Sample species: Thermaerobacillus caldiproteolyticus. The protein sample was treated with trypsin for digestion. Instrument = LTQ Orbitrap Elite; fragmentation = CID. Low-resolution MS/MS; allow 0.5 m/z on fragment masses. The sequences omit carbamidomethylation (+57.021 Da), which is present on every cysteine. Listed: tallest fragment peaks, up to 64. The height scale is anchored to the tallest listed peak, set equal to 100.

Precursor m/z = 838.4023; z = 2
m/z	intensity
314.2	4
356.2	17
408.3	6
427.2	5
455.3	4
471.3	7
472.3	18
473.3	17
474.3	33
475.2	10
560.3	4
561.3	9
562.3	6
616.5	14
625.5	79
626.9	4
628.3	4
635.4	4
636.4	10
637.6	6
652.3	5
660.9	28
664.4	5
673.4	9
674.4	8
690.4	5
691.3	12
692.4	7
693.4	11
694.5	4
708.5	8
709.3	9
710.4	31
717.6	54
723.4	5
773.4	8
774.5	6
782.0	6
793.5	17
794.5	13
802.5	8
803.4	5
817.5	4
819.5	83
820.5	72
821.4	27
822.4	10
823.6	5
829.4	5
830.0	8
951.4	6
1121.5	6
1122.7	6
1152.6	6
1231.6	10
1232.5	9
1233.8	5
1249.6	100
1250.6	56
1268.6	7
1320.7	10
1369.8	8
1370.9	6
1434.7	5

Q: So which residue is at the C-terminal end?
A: K, that is, lysine.

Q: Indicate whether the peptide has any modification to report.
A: No modification to report.

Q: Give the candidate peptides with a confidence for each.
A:
1. IELAPSNEERETCK | very strong, 99%

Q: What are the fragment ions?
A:
b3 356.2
y3 408.3
b4 427.2
y10-H2O²⁺ 616.5
y10²⁺ 625.5
y11²⁺ 660.9
y5 693.4
y5 13C 694.5
b7-NH3 or y12-H2O²⁺ 708.5
y12²⁺ 717.6
y13²⁺ 782.0
y6 822.4
y6 13C 823.6
precursor-H2O²⁺ 829.4
y7 951.4
y9 1152.6
y10-H2O 1231.6
y10 1249.6
y10 13C 1250.6
b11 1268.6
y11 1320.7
b12 1369.8
b12 13C 1370.9

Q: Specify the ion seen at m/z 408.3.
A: m/z 408.3 = y3; the last 3 residues (TCK), charge 1+.